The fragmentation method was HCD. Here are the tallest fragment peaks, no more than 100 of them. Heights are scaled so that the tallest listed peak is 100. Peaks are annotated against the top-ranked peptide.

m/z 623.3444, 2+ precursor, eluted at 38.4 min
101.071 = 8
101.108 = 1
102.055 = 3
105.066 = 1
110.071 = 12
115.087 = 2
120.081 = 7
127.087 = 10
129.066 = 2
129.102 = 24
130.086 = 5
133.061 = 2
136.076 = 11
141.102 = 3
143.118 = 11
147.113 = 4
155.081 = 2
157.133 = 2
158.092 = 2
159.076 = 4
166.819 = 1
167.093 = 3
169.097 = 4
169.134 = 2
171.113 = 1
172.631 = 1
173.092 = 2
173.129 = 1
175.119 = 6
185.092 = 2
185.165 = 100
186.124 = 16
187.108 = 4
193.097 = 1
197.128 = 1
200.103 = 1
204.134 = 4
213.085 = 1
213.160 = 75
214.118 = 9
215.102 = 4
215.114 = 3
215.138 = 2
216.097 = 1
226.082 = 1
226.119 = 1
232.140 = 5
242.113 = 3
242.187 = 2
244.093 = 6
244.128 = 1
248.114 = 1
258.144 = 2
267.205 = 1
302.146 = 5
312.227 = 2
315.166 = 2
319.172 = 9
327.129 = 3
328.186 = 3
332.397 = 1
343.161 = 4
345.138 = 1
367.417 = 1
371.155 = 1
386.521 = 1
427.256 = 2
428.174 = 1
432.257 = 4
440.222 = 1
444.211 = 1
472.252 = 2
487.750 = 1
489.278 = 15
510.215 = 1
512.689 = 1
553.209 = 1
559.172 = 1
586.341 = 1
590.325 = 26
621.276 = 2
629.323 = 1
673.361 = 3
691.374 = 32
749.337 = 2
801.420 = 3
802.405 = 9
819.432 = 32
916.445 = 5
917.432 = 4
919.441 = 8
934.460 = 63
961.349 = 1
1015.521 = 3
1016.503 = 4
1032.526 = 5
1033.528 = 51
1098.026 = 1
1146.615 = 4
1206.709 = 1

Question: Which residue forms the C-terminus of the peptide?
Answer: Glycine, symbol G.

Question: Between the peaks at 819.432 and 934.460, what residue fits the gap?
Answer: The interval measures 115.028 and matches aspartate (D), residue mass 115.027.

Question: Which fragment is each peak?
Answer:
y2 +RG	232.140
y3 +S	319.172
y4 +L	432.257
y5 +G	489.278
y6 +T	590.325
y7 +T	691.374
y8 +Q	819.432
y9 +D	934.460
y10 +V	1033.528
y11 +L	1146.615
b2 +VL	213.160
b3 +V	312.227
b4 +D	427.256
y2-NH3	215.114
y3-NH3	302.146
y5-NH3	472.252
y7-H2O	673.361
y8-H2O	801.420
y8-NH3	802.405
y9-H2O	916.445
y9-NH3	917.432
y10-H2O	1015.521
y10-NH3	1016.503
a2	185.165
internal GL-CO	143.118
internal TG	159.076
internal GL	171.113
internal VD-CO	187.108
internal VD	215.102
internal DQ-CO	216.097
internal DQ	244.093
internal GLS	258.144
internal DQT-H2O	327.129
internal LVD	328.186
internal VDQ	343.161
internal DQT	345.138
internal VDQT	444.211
immonium Q	101.071

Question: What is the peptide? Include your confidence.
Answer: VLVDQTTGLSRG
Confidence: 99%

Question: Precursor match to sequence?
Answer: Theory gives m/z 623.3435; the error is then +1.4 ppm.

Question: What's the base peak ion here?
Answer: You are looking at a2 at m/z 185.165, which corresponds to the first 2 residues (VL), charge 1+, minus CO.

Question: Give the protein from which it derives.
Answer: ELAV-like protein 1 (ELAVL1, Q15717), residues 137 to 148.

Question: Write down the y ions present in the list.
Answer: y2, y3, y4, y5, y6, y7, y8, y9, y10 and y11.